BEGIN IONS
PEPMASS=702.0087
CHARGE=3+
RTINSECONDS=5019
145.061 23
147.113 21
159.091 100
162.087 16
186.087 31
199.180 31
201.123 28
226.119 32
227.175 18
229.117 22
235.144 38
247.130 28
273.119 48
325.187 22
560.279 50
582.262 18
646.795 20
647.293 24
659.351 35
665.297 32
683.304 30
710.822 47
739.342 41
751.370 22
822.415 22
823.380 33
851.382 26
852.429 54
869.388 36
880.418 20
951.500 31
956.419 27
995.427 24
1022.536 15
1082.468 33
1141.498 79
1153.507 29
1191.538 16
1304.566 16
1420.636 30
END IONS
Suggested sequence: ILMEHDIVASDENQQAYK - confident
Error: +4.7 ppm
Cleavages seen: 9 of 17
Observed mass: 2103.004 Da
Peak labels: 147.113 = y1, 199.180 = a2, 227.175 = b2, 739.342 = b6, 751.370 = y6, 852.429 = b7, 880.418 = y7, 951.500 = b8, 995.427 = y8, 1022.536 = b9, 1082.468 = y9, 1153.507 = y10

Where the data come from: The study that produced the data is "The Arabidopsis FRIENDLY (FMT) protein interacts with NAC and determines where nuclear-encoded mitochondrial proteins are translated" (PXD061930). Source organism: Arabidopsis thaliana. Experimental condition: material: seedlings; time: 8 days growth, 6 h biotin labelling; medium: liquid medium; extract: streptavidin-purified biotinylated proteins, on-bead trypsin digest. Proteolysis: trypsin. Run on Q Exactive Plus.